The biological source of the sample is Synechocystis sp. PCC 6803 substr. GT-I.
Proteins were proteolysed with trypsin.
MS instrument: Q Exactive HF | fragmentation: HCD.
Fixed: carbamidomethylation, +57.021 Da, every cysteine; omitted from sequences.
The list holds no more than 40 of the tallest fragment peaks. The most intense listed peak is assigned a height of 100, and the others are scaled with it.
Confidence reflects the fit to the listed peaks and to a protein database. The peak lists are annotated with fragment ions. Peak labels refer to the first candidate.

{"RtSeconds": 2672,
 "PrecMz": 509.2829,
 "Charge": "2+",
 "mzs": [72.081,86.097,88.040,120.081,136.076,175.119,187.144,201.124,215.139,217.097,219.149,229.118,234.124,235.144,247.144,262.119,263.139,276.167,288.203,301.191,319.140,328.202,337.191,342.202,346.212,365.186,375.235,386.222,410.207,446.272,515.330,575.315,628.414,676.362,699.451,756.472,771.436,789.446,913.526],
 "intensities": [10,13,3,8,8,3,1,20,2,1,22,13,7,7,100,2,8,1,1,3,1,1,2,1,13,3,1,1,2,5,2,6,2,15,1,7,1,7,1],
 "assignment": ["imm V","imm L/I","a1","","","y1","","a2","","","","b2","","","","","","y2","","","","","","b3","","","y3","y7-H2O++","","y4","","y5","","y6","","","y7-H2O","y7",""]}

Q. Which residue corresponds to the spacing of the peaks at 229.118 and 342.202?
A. The residue mass of leucine or isoleucine (L/I) is 113.084, which matches the gap of 113.084.

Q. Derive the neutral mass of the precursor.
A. That works out to 1016.551 Da: (m/z − 1.00728) × 2.

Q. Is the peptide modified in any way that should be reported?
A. No modifications to list.

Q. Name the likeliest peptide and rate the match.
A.
#1 DLLTEAVTR, probability 99%